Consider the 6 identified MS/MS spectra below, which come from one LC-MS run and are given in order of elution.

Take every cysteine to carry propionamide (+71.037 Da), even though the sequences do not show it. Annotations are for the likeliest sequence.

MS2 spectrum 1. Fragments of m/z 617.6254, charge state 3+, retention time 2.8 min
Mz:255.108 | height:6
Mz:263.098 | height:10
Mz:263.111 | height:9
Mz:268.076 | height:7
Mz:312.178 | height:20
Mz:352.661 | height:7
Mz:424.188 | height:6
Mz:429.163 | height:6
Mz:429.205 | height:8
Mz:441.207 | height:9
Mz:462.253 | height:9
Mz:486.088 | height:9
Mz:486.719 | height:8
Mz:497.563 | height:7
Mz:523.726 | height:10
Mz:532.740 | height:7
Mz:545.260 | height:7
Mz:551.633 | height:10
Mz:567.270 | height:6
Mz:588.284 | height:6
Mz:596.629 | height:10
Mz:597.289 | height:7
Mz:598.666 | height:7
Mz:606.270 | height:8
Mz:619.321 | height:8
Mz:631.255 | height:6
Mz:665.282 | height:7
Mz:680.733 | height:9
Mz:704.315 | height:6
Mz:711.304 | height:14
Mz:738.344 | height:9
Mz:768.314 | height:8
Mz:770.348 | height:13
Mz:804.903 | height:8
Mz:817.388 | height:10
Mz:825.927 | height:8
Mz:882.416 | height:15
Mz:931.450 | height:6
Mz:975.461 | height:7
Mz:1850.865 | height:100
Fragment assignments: 312.18 (y2) | 441.21 (y7²⁺) | 631.26 (y5) | 704.32 (y12²⁺) | 768.31 (y6) | 770.35 (b14²⁺)
Best match: ARDTEPQTALHGM(+15.99)DHR (confidence 0.90)
Measured neutral mass: 1849.854 Da
Residues whose order the peaks leave open: A1-T4, E5-A9, G12-D14, H15-R16

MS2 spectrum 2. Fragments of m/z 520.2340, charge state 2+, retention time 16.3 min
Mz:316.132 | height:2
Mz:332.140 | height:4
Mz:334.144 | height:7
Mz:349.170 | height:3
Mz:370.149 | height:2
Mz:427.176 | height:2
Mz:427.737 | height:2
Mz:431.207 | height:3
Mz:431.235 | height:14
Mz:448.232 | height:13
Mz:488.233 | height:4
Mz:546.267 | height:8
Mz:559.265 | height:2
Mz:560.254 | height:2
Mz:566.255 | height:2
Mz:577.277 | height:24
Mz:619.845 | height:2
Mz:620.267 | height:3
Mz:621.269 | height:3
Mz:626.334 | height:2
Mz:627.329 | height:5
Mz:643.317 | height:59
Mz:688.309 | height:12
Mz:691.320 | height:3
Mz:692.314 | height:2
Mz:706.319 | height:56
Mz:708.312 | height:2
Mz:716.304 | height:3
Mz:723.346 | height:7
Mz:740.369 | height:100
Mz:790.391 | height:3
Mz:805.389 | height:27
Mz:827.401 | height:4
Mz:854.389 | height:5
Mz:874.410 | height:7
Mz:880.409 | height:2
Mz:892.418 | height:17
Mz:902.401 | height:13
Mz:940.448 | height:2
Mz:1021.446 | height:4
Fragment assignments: 316.13 (b3-H2O) | 332.14 (y2-NH3) | 334.14 (b3) | 349.17 (y2) | 431.21 (y3-NH3) | 448.23 (y3) | 488.23 (parent-CH4SO²⁺) | 559.27 (y4-H2O) | 560.25 (y4-NH3) | 577.28 (y4) | 688.31 (y5-H2O) | 706.32 (y5) | 805.39 (y6) | 874.41 (y7-H2O) | 892.42 (y7)
Best match: M(+15.99)SVEEVCR (confidence 0.99)
Measured neutral mass: 1038.453 Da
Residues whose order the peaks leave open: C7-R8

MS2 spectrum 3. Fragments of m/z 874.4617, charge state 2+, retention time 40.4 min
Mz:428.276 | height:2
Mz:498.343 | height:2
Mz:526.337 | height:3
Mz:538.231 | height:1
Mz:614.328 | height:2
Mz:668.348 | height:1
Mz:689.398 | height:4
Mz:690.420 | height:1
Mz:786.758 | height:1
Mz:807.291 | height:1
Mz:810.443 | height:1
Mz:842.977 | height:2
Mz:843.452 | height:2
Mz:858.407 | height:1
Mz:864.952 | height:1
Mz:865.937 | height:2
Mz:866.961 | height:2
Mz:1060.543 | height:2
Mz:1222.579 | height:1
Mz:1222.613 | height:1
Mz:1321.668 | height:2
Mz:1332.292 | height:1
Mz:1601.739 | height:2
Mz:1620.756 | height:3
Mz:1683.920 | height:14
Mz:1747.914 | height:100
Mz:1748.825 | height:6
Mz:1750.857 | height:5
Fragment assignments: 498.34 (a5) | 526.34 (b5) | 614.33 (y5) | 689.40 (b6) | 865.94 (parent-NH3²⁺) | 1222.58 (y10) | 1321.67 (y11) | 1747.91 (parent)
Best match: KGQLVYGQLM(+15.99)EPVNR (confidence 0.90)
Measured neutral mass: 1746.909 Da
Residues whose order the peaks leave open: K1-L4, G7-M10, E11-R15

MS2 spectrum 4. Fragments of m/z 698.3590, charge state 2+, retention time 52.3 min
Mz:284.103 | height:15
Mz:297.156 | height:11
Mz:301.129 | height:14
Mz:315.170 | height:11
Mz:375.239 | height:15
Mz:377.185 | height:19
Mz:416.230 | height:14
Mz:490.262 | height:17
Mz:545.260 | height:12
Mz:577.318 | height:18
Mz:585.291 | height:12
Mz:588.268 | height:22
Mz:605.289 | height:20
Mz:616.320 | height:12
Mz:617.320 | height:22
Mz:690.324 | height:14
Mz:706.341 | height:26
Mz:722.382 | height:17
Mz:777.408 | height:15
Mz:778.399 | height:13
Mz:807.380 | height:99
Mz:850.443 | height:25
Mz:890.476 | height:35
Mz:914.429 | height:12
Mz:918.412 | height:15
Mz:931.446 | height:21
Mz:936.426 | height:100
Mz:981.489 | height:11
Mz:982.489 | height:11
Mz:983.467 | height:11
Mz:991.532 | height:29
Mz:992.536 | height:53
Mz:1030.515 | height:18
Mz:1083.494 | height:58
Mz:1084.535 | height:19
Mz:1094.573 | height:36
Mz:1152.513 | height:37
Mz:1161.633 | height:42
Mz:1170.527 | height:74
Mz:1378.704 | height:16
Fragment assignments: 577.32 (y5) | 777.41 (y7) | 890.48 (y8) | 991.53 (y9) | 1161.63 (y11)
Best match: SM(+15.99)GLTLAESELTK (confidence 0.90)
Measured neutral mass: 1394.703 Da
Residues whose order the peaks leave open: S1-M2, G3-L4, A7-E8, S9-K13

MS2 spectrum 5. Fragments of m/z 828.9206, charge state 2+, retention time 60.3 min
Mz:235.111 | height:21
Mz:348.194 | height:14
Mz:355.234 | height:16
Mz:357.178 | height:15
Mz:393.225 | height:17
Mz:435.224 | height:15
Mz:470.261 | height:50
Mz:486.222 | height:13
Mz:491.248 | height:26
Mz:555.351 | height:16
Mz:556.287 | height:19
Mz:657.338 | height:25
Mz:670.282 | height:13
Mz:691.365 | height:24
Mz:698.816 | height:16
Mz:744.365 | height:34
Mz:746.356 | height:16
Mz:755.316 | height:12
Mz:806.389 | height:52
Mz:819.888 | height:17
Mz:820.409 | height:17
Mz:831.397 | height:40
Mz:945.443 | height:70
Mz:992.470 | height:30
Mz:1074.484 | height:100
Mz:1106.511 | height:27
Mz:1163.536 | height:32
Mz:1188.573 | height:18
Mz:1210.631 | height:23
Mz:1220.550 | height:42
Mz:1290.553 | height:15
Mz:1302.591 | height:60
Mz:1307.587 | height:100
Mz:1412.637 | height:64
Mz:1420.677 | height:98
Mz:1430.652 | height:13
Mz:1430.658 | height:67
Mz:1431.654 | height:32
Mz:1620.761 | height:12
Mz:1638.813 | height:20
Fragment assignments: 355.23 (b3) | 357.18 (internal-IQD) | 393.23 (y3) | 470.26 (b4) | 486.22 (internal-QDLE) | 556.29 (y4) | 657.34 (y5) | 744.37 (y6) | 820.41 (parent-NH3²⁺) | 831.40 (y7) | 945.44 (y8) | 1074.48 (y9) | 1302.59 (y11) | 1412.64 (y12-H2O) | 1430.65 (y12)
Best match: IIQDLENSSTYAFR (confidence 0.99)
Measured neutral mass: 1655.827 Da
Residues whose order the peaks leave open: A12-R14
Apparently also in the isolation window: YALSGGNWDSISDAAK [z=2] - 348.19 (b3) | 435.22 (b4) | 491.25 (y5) | 691.37 (y7) | 806.39 (y8) | 992.47 (y9) | 1106.51 (y10) | 1163.54 (y11) | 1220.55 (y12) | 1307.59 (y13) | 1420.68 (y14)

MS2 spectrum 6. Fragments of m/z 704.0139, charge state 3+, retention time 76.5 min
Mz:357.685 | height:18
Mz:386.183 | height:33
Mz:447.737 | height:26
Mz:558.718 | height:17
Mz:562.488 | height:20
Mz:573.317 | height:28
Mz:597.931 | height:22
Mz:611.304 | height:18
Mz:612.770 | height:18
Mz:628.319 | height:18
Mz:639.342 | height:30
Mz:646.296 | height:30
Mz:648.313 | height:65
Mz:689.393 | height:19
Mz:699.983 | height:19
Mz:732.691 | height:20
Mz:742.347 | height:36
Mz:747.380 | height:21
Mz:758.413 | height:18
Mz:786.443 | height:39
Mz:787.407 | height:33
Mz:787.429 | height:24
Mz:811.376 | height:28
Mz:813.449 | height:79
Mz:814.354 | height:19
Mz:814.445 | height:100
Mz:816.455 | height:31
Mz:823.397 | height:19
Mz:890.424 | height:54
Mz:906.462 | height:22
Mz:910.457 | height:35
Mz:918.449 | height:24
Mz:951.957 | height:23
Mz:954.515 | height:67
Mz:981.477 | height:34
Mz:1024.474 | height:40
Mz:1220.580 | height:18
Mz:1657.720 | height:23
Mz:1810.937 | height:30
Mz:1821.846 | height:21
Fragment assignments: 386.18 (b3) | 646.30 (b5) | 648.31 (y5) | 747.38 (y6) | 890.42 (b7) | 1024.47 (y8)
Best match: THFLM(+15.99)PFPVNYVGECIR (confidence 0.90)
Measured neutral mass: 2109.020 Da
Residues whose order the peaks leave open: T1-F3, L4-M5, P6-F7, P8-V9, N10-Y11, G13-R17

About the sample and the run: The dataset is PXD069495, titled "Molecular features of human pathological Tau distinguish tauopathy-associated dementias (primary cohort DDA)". Derived from Homo sapiens. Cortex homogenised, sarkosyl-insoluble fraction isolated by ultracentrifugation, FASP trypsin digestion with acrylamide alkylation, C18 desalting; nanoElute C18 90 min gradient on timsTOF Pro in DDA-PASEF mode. Conditions of this sample: material: cerebral cortex; clinical group: chronic traumatic encephalopathy; extract: sarkosyl-insoluble fraction. Proteins were cut into peptides with trypsin. Measured on timsTOF Pro.